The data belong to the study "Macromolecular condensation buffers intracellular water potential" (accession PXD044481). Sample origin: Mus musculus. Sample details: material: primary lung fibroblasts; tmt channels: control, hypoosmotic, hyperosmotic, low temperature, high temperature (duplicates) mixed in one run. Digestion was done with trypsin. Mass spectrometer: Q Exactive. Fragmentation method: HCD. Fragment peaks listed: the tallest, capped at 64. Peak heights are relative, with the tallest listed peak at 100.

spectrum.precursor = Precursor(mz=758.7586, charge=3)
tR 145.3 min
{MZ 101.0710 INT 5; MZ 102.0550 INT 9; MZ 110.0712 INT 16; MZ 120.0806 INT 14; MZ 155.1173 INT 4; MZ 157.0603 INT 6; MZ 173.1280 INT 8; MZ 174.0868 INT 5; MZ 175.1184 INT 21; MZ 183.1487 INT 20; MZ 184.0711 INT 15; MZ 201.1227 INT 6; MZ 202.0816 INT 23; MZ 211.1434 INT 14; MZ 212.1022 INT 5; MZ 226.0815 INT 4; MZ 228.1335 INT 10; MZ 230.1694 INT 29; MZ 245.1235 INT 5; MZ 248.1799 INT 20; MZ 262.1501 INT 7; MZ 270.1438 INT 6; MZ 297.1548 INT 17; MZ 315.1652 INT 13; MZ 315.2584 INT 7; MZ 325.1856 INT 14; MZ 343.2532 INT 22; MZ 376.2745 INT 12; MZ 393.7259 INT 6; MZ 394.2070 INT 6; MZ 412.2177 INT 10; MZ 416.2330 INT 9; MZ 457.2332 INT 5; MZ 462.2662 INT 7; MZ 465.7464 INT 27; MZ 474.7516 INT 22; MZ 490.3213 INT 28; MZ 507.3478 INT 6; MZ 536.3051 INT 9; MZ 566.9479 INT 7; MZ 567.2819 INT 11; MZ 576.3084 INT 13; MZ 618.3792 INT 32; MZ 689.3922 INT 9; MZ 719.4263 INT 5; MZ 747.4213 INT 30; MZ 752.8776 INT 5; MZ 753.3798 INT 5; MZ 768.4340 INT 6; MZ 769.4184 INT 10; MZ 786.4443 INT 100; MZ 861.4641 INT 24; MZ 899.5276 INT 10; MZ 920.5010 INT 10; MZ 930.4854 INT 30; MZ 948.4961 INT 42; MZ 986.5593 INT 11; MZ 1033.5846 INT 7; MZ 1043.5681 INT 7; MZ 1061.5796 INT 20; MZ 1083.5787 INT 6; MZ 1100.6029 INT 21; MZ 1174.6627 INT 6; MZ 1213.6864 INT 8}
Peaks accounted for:
101.0710,Imm-Q
102.0550,Imm-E
120.0806,Imm-F
173.1280,int. SL-CO
174.0868,int. NS-CO
175.1184,y_1
183.1487,int. LP-CO
184.0711,int. NS-H2O
201.1227,int. SL
202.0816,int. NS
211.1434,int. LP
228.1335,int. LN
230.1694,intact tag
245.1235,y_2-NH3
262.1501,y_2
297.1548,int. NSL-H2O
315.1652,int. NSL
315.2584,a_1
325.1856,int. PLN
343.2532,b_1
393.7259,y_7++
412.2177,int. NSLP
462.2662,y_4
490.3213,b_2
576.3084,y_5
618.3792,b_3
689.3922,y_6
719.4263,a_4
747.4213,b_4
768.4340,y_7-H2O
769.4184,y_7-NH3
786.4443,y_7
861.4641,b_5
899.5276,y_8
920.5010,a_6
930.4854,b_6-H2O
948.4961,b_6
986.5593,y_9
1033.5846,a_7
1043.5681,b_7-H2O
1061.5796,b_7
1083.5787,y_10-NH3
1100.6029,y_10
1174.6627,b_8
1213.6864,y_11
What it could be:
1. (+229.16)-LFQENSLLNSLPLNSLSR - confident
Modified residues: a TMT 6/10/11-plex tag on the N-terminus; Precursor error: -1.9 ppm; Matched intensity: 80%; Bonds covered: 16 of 17; Order taken from the database: S15-L16